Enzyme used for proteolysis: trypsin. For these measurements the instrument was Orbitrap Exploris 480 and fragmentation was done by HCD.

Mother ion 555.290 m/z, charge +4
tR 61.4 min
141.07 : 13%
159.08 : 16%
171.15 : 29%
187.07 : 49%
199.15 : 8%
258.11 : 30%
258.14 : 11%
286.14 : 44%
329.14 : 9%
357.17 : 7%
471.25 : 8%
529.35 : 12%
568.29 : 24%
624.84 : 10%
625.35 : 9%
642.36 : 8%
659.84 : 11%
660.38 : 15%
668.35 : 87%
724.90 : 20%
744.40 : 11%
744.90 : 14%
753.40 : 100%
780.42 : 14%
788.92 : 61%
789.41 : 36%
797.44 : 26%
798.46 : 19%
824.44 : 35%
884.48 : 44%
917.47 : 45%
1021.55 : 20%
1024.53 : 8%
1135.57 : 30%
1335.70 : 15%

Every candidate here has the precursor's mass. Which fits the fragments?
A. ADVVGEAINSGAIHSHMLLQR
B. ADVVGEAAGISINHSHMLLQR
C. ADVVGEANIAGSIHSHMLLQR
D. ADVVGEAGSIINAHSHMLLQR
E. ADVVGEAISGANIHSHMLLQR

Result: B, ADVVGEAAGISINHSHMLLQR. Matching b and y ions: 10 for A, 17 for B, 10 for C, 10 for D and 11 for E.

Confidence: 0.99
Marked peaks:
753.40	y13²⁺
668.35	y11²⁺
788.92	y14²⁺
187.07	b2
917.47	y17²⁺
286.14	b3
884.48	y7
824.44	y15²⁺
1135.57	y9
258.11	internal-GEA
171.15	internal-VV-CO
797.44	y6
568.29	y9²⁺
1021.55	y8
724.90	y12²⁺
159.08	a2
1335.70	y11
660.38	y5
780.42	y6-NH3
744.90	y13-NH3²⁺
529.35	y4
744.40	y13-H2O²⁺
258.14	a3
659.84	y11-NH3²⁺
624.84	y10²⁺
199.15	internal-VV